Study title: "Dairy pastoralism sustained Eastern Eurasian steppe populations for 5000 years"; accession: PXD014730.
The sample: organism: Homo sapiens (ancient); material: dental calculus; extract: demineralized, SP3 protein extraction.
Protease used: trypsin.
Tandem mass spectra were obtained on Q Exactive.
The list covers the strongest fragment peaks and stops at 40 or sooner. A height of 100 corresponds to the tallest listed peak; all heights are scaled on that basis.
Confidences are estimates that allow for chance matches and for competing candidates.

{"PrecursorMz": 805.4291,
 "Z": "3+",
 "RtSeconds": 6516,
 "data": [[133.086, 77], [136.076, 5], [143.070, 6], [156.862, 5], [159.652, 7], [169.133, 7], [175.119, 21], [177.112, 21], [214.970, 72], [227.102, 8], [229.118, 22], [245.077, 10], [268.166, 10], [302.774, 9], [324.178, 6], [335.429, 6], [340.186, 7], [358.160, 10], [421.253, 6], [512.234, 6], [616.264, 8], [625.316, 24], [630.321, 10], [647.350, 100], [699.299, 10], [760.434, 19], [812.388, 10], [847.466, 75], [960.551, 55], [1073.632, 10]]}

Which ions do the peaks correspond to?
647.350 y(5)
847.466 y(7)
960.551 y(8)
625.316 b(6)
229.118 b(2)
175.119 y(1)
760.434 y(6)
630.321 y(5)-17
245.077 DE internal
1073.632 y(9)
268.166 PVA internal
358.160 b(3)
227.102 EP internal
616.264 PEIM(+15.99)E internal
340.186 PEI internal
421.253 y(3)
324.178 y(5)(2+)

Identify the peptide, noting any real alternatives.
* IDEPVAPEIM(+15.99)ETLLSIPEFVR, high